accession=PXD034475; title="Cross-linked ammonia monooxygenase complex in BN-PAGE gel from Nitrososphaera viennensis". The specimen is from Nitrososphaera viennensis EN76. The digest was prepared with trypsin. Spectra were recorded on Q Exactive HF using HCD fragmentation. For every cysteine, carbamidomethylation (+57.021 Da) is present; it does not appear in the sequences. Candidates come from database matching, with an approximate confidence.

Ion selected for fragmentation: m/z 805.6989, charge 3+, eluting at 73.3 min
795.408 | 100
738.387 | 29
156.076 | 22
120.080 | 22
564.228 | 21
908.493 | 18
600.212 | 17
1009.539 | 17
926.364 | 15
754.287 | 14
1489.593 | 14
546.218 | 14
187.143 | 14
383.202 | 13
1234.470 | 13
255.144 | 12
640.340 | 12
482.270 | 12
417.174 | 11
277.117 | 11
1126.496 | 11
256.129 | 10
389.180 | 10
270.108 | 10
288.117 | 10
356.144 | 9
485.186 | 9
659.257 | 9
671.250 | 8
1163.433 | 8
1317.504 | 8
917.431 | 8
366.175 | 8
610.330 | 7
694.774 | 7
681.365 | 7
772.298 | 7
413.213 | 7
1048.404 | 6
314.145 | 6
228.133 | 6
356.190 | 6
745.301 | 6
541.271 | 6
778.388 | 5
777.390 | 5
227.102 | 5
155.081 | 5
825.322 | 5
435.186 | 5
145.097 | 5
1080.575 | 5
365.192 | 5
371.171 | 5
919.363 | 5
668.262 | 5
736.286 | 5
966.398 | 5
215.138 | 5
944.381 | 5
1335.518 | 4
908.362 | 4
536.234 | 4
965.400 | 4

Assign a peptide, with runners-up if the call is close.
EGTFEPEEEDATATIGGAQVQVH - 0.99

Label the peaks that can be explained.
120.080 = imm F, 156.076 = y1, 187.143 = int(TI-28), 215.138 = int(TI), 227.102 = int(EP), 228.133 = int(QV), 255.144 = y2, 270.108 = b3-18, 277.117 = int(FE), 288.117 = b3, 314.145 = int(GGAQ), 356.144 = int(EPE), 356.190 = int(QVQ), 365.192 = y3-18, 366.175 = y3-17, 383.202 = y3, 417.174 = b4-18, 435.186 = b4, 482.270 = y4, 485.186 = int(EPEE), 536.234 = a5, 546.218 = b5-18, 564.228 = b5, 600.212 = int(PEEED), 610.330 = y5, 671.250 = int(PEEEDA), 681.365 = y6, 738.387 = y7, 778.388 = y8-17, 795.408 = y8, 908.493 = y9, 917.431 = y18-18^2, 919.363 = b8, 1009.539 = y10, 1048.404 = b9, 1080.575 = y11, 1163.433 = b10, 1234.470 = b11, 1317.504 = b12-18, 1335.518 = b12, 1489.593 = b14-18

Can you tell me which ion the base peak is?
You are looking at y8 at m/z 795.408, which corresponds to the last 8 residues (GGAQVQVH), charge 1+.

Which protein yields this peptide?
Uncharacterized protein (NVIE_001500, A0A060HFG1), residues 262 to 284.

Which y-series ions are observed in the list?
y1, y2, y3, y4, y5, y6, y7, y8, y9, y10 and y11.